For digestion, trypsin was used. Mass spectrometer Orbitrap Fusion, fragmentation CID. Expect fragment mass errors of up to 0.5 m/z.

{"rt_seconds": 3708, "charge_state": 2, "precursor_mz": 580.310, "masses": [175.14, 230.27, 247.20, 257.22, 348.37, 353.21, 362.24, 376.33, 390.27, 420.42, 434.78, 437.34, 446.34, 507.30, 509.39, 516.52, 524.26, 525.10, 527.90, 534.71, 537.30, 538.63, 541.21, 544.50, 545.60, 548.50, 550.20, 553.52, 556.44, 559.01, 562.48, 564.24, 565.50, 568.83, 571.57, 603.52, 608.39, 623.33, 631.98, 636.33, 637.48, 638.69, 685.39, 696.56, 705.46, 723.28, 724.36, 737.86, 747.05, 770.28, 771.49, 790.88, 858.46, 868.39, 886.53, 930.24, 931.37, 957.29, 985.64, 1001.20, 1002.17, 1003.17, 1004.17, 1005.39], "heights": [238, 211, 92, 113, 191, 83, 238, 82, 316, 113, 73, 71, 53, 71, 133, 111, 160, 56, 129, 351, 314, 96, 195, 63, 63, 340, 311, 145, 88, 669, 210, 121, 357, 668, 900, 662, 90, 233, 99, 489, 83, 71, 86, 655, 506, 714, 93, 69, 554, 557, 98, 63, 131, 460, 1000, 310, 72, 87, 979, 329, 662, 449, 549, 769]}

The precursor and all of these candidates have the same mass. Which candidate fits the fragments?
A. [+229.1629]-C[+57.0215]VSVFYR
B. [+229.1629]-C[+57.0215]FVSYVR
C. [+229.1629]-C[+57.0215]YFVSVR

Final answer: B, [+229.1629]-C[+57.0215]FVSYVR. b and y ions that find a matching peak: 4 for A, 11 for B and 7 for C.

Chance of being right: 99%
Peak annotations:
886.53,b5
985.64,b6
571.57,parent-H2O 2+
723.28,b4
770.28,y6
636.33,b3
390.27,b1
537.30,b2
362.24,a1
175.14,y1
623.33,y5
524.26,y4
509.39,a2
858.46,a5
257.22,y2-NH3
724.36,b4 iso1
608.39,a3
637.48,b3 iso1
507.30,y4-NH3
437.34,y3
525.10,y4 iso1